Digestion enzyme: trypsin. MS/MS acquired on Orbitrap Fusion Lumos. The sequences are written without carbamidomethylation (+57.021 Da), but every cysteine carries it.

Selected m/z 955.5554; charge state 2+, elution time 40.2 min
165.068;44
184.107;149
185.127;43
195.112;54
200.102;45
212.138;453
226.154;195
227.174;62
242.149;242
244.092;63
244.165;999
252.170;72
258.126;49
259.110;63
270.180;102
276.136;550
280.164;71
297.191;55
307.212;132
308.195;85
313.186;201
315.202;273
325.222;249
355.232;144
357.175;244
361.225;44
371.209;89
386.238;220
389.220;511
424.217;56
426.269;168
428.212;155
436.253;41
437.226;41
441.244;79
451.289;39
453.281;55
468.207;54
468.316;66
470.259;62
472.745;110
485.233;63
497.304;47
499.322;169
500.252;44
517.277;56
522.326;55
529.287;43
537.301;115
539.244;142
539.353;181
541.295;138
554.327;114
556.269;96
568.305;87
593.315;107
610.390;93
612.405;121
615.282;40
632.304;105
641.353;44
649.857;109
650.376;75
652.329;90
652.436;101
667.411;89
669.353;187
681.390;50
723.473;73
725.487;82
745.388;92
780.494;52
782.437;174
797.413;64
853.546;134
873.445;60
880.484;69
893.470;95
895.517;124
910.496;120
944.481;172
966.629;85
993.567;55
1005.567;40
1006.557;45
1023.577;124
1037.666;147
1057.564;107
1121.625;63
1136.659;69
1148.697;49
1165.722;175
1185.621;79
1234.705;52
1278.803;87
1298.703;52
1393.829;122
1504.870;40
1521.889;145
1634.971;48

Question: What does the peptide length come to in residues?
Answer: Residue count: 17.

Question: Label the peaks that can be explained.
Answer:
y2: 244.17
y3: 315.20
y4: 386.24
y5: 499.32
y6: 612.41
y7: 725.49
y8: 853.55
y9: 966.63
y10: 1037.67
y11: 1165.72
y12: 1278.80
y13: 1393.83
y14: 1521.89
y15: 1634.97
b2: 276.14
b3: 389.22
b4: 517.28
b5: 632.30
b6: 745.39
b7: 873.45
b8: 944.48
b8²⁺: 472.75
b9: 1057.56
b9²⁺: 529.29
b10: 1185.62
b10²⁺: 593.32
b11: 1298.70
b11²⁺: 649.86
y2-H2O: 226.15
y3-H2O: 297.19
y11-NH3: 1148.70
y14-NH3: 1504.87
b2-CH4SO: 212.14
b2-H2O: 258.13
b2-NH3: 259.11
b3-CH4SO: 325.22
b3-H2O: 371.21
b4-CH4SO: 453.28
b4-NH3: 500.25
b5-CH4SO: 568.31
b5-NH3: 615.28
b6-CH4SO: 681.39
b8-CH4SO: 880.48
b9-CH4SO: 993.57
b10-CH4SO: 1121.63
b11-CH4SO: 1234.71
a3: 361.23
int AI: 185.13
int QA: 200.10
int LL: 227.17
int IQ: 242.15
int QD: 244.09
int IQA: 313.19
int IQL: 355.23
int IQD: 357.18
int IQAI: 426.27
int DIQA: 428.21
int QAIQ: 441.24
int IQLL: 468.32
int IQDI: 470.26
int QDIQ: 485.23

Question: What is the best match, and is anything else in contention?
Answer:
#1 M(ox)KIQDIQAIQLLLAAPK (prob. 99%)